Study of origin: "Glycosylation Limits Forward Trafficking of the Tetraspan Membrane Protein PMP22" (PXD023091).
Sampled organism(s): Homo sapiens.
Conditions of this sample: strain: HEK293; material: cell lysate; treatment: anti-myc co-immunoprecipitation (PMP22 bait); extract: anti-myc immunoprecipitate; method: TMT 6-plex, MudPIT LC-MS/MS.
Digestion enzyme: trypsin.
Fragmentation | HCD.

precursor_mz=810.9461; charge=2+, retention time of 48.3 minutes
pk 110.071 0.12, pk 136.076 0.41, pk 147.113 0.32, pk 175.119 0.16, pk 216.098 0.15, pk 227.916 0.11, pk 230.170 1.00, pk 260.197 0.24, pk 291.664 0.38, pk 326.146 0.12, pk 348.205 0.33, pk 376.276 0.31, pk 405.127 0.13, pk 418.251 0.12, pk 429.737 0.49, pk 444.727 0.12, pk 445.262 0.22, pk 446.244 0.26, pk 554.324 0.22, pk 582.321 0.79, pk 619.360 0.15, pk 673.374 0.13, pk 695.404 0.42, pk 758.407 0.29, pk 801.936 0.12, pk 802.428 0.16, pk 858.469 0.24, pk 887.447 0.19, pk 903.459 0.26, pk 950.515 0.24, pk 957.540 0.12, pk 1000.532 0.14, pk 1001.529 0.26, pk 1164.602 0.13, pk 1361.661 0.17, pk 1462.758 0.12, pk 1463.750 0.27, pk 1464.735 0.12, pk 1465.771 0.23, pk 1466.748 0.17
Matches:
#1 [+229.1629]-SEINTEVNEK[+229.1629], near certain, 99%
Mods: a TMT 6/10/11-plex tag on the N-terminus and a TMT 6/10/11-plex tag on K10; Chemical formula: C63[13C]8H119N15[15N]2O25; Monoisotopic mass: 1619.8772 Da; Intensity explained: 25%; Cleavages seen: 5 of 9; Taxon: Homo sapiens; Neutral mass: 1619.878 Da; Order taken from the database: S1-E2, I3-N4, T5-E6, N8-E9
Peak identities: 376.28 y1, 619.36 y3, 446.24 b2, 673.37 b4, 903.46 b6, 418.25 a2, 801.94 precursor-H2O++, 802.43 precursor-NH3++, 230.17 tag ion